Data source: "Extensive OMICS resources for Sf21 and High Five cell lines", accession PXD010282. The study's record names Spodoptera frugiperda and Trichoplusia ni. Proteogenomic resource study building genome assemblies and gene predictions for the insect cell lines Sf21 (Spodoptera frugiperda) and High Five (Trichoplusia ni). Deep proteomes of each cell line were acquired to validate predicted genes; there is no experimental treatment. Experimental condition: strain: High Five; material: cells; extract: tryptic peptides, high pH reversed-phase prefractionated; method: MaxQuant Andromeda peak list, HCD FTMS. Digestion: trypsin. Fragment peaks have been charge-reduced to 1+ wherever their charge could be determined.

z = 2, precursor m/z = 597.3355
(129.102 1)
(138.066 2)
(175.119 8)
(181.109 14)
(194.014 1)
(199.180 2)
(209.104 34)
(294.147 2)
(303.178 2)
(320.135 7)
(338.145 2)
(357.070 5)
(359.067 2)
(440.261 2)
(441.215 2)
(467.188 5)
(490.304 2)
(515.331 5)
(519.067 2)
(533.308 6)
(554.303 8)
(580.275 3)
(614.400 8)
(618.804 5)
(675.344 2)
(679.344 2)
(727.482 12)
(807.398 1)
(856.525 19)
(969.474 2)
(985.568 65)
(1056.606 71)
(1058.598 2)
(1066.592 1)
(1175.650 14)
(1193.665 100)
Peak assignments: [(175.119, "y1+ +R"), (515.331, "y4+ +QVL"), (614.400, "y5+ +V"), (727.482, "y6+ +L"), (856.525, "y7+ +E"), (985.568, "y8+ +E"), (1056.606, "y9+ +A"), (209.104, "b2+ +HA"), (338.145, "b3+ +E"), (467.188, "b4+ +E"), (580.275, "b5+ +L"), (679.344, "b6+ +V"), (807.398, "b7+ +Q"), (320.135, "b3-H2O+"), (181.109, "a2+"), (1193.665, "parent+")]
Peptide call: HAEELVQVLR
Reliability: 99%
Also possible: none
Modified residues: none
Molecular formula: C52H88N16O16
Bond coverage: 8 of 9
Precursor neutral mass: 1192.656 Da